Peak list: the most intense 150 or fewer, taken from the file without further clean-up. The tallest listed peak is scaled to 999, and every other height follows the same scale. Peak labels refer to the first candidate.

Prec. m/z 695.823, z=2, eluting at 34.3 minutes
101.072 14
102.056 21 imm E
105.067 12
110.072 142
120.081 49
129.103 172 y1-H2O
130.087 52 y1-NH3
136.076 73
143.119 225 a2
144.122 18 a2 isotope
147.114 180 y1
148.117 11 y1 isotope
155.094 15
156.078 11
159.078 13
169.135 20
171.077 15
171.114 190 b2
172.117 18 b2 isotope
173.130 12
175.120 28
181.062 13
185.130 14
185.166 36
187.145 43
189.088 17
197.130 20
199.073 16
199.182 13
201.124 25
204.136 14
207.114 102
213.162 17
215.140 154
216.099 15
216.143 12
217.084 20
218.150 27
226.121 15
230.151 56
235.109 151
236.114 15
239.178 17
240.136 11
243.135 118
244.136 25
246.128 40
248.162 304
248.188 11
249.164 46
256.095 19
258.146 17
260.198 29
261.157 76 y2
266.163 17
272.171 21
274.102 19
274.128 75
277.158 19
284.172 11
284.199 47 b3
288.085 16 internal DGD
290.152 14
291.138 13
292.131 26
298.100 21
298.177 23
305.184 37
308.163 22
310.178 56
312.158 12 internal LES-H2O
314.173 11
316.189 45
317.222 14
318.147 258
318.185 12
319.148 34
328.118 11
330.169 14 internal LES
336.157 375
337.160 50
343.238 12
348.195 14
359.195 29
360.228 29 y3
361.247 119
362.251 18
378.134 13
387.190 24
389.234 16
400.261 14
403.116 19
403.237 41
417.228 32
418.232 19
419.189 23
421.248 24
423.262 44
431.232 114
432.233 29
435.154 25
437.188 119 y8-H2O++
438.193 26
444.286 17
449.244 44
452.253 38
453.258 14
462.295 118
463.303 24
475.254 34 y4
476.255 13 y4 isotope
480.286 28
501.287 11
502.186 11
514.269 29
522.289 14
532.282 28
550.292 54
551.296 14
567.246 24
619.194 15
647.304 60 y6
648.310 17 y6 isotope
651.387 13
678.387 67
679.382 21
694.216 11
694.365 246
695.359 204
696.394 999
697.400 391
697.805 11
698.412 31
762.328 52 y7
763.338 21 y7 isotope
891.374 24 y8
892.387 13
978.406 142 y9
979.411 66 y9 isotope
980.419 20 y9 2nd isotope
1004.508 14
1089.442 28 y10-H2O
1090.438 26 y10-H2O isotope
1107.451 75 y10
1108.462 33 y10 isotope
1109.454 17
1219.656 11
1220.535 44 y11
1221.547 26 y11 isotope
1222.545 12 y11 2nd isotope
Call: AVLESEDGDDVNK
How sure: 0.99
Modified residues: none; Molecular formula: C56H91N15O26; Precursor neutral mass: 1389.631 Da

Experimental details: This one is from Candida albicans. Recorded for this sample: material: isolated mitochondria; extract: FASP trypsin digest. Enzyme used for proteolysis: trypsin. Spectra were recorded on LTQ Orbitrap Elite using HCD fragmentation.